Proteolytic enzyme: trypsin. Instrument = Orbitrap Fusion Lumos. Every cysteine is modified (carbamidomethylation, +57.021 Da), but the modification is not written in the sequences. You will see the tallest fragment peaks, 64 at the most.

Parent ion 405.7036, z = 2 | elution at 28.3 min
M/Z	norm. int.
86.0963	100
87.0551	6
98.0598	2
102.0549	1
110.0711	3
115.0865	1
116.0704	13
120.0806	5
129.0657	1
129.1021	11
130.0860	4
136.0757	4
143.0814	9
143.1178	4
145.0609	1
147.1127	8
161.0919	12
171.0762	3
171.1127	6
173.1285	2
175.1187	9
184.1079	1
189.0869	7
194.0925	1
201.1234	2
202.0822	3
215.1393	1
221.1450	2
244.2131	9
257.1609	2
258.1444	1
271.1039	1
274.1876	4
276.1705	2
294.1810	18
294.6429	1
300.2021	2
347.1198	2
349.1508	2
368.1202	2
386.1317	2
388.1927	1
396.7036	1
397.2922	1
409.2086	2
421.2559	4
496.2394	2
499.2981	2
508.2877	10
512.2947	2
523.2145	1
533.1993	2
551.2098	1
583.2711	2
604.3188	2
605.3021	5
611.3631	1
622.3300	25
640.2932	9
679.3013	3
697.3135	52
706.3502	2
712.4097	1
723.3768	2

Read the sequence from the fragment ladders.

Precursor at m/z 405.7036 and 2+, hence neutral mass 809.393 Da.

y ladder from the C-terminus, baseline water + proton = 19.018:
y1 147.1127: +128.0949 = K
y2 294.1810: +147.0683 = F
y3 409.2086: +115.0276 = D
y4 496.2394: +87.0308 = S
y5 583.2711: +87.0317 = S
y6 640.2932: +57.0221 = G
y7 697.3135: +57.0203 = G
Delta (MH+ - last y): 113.09 = L/I

The matched sequence, IGGSSDFK, has a theoretical mass of 809.392 Da. The mass differences alone cannot distinguish L from I.

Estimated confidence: 0.99
Peak labels: Imm-L/I at 86.0963 | y7 at 697.3135 | y2 at 294.1810 | y1-H2O at 129.1021 | y6 at 640.2932 | y1 at 147.1127 | b2 at 171.1127 | Imm-F at 120.0806 | a2 at 143.1178 | y1-NH3 at 130.0860 | GGS internal at 202.0822 | y7-H2O at 679.3013 | y4 at 496.2394 | y3 at 409.2086 | y5 at 583.2711 | y2-H2O at 276.1705 | GSSD internal at 347.1198 | GS internal at 145.0609
Probable co-eluting peptide: STNSFVR, 2+, precursor 405.71. Ions: y1 at 175.1187 | b2 at 189.0869 | y2 at 274.1876 | y3 at 421.2559 | y4 at 508.2877 | y5 at 622.3300 | y6 at 723.3768